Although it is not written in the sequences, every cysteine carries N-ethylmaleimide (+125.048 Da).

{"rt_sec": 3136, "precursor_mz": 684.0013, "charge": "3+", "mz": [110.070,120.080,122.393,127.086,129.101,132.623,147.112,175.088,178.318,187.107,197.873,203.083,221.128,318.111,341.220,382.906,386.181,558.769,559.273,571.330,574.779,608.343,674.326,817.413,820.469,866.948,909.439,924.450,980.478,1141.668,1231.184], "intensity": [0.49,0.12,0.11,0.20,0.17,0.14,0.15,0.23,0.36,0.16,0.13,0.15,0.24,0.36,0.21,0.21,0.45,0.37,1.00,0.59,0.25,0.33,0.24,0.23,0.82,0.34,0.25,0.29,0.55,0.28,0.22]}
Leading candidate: AMDVTSDDPALNPPHTLGAK
Posterior probability: 90%
Also possible: -
Theoretical neutral mass: 2048.9837 Da
Precursor error: -0.8 ppm
Intensity explained: 37%
Backbone bonds with an ion: 6 of 19
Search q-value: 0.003
Measured neutral mass: 2048.982 Da
Specificity: one end was not made by the enzyme
Peak identities: 110.07 imm. H | 129.10 y1-18 | 147.11 y1 | 175.09 a2 | 203.08 b2 | 318.11 b3 | 608.34 y12^2 | 817.41 y16^2 | 820.47 y8 | 866.95 y17^2 | 924.45 y18^2

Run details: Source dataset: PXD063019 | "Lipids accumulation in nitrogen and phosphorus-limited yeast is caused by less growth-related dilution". The study covers Yarrowia lipolytica and Rhodotorula toruloides. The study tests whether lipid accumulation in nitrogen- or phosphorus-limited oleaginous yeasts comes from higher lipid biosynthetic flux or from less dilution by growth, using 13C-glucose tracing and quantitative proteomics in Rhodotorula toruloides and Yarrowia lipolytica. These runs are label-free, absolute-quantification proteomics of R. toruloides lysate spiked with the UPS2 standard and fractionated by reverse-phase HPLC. Sample details: strain: IFO0880; material: cells; method: label-free data-dependent acquisition, Orbitrap Fusion Lumos. Cleaved with trypsin. Fragmentation method: HCD.